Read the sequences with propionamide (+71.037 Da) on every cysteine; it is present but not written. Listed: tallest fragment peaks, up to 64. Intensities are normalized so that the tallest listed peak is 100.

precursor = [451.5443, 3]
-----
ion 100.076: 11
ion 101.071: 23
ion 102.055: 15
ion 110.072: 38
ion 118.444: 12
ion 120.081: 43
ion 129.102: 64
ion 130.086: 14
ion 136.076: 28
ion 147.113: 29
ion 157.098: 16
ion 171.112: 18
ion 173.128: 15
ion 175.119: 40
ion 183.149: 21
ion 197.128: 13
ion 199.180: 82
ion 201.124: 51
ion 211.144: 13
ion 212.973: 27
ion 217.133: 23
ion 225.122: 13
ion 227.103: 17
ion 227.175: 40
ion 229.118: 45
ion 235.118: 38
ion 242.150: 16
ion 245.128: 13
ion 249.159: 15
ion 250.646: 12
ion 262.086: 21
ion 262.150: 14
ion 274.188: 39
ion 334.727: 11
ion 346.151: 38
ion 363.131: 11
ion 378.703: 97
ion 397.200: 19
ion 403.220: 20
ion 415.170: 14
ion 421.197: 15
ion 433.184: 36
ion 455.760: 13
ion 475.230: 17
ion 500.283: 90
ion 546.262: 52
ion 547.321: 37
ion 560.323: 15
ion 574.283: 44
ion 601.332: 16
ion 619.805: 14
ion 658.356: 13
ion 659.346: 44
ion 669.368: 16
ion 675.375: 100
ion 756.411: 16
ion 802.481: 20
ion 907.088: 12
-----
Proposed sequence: M[Oxidation]NTLEM[Oxidation]TPEVR (confidence 90%)
Mods: oxidation on M1 and oxidation on M6
Molecular formula: C54H93N15O21S2
Mass error: -0.1 ppm
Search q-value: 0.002
Source protein: Heme oxygenase 1 (HMOX1, Q5E9F2)
Observed mass: 1351.611 Da
Residues whose order the peaks leave open: M1-N2, L4-M6, P8-E9
Identified fragments: 102.055 = imm. E, 175.119 = y1, 250.646 = y4^2, 262.086 = b2, 274.188 = y2, 363.131 = b3, 500.283 = y4, 601.332 = y5

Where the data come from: The sample derives from Bos taurus. Recorded for this sample: strain: German Holstein; material: kidney cortex and medulla; medium: total mixed ration, 15% crude protein. Cleaved with trypsin. Which instrument? Q Exactive HF.